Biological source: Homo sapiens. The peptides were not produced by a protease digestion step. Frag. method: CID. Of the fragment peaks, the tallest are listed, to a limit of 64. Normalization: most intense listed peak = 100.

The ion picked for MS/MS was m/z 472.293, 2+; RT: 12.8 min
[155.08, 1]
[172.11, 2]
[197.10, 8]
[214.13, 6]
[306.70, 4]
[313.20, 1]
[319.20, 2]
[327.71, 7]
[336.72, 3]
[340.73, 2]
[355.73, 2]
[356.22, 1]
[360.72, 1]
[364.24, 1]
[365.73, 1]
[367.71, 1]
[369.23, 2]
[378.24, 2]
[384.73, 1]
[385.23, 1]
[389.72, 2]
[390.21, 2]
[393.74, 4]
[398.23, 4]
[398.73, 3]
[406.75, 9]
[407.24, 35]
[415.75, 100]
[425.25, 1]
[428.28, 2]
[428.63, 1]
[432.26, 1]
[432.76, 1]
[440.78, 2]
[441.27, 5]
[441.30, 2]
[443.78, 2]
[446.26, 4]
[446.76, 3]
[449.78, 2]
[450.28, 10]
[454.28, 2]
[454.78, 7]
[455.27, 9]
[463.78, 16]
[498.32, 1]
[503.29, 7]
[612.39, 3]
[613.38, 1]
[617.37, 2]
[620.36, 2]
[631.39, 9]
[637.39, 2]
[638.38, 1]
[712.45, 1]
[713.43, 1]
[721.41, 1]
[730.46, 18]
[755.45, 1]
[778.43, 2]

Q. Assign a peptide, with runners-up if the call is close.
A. GRVKGRTGL, confident

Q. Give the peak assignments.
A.
197.10 b2-NH3
214.13 b2
313.20 b3
319.20 b6-NH3++
327.71 b6++
365.73 y7++
369.23 b7-H2O++
378.24 b7++
398.23 b8-NH3++
406.75 b8++
441.30 b4
443.78 y8++
463.78 prec-NH3++
498.32 b5
503.29 y5
613.38 y6-H2O
631.39 y6
637.39 b6-NH3
712.45 y7-H2O
713.43 y7-NH3
730.46 y7

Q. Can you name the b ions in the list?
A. b2, b3, b4, b5, b6, b7 and b8.

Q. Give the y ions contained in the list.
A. y5, y6, y7 and y8.